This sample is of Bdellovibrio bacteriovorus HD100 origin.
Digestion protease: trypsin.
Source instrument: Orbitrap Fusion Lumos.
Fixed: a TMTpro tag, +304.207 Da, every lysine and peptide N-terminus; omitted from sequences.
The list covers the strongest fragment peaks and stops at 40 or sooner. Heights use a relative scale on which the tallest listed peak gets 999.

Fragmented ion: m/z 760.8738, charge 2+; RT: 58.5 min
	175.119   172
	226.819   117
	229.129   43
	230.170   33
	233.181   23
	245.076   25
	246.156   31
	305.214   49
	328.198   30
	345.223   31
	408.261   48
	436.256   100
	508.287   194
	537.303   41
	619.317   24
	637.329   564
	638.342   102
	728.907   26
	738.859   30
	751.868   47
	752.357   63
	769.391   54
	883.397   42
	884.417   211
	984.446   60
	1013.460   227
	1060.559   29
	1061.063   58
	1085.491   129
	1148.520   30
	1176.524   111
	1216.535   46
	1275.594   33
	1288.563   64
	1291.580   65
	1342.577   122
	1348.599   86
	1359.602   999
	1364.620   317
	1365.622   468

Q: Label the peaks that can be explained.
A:
ion	m/z
y1 +R	175.119
y2 +A	246.156
y3 +V	345.223
y4 +Y	508.287
y5 +E	637.329
y6 +D	752.357
y7 +M	883.397
y8 +T	984.446
y9 +T	1085.491
b1 +M	436.256
b2 +T	537.303
b4 +TM	769.391
b5 +D	884.417
b6 +E	1013.460
b7 +Y	1176.524
b8 +V	1275.594
y2-NH3	229.129
y3-NH3	328.198
y5-H2O	619.317
a1	408.261
parent-H2O++	751.868
DE internal	245.076
tag ion	305.214

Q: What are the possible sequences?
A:
  MTTMDEYVAR 99%

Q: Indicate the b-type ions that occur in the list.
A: b1, b2, b4, b5, b6, b7 and b8.

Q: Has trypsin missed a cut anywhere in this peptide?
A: No missed sites.

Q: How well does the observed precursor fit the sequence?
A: m/z (calc) = 760.8740; error = -0.3 ppm.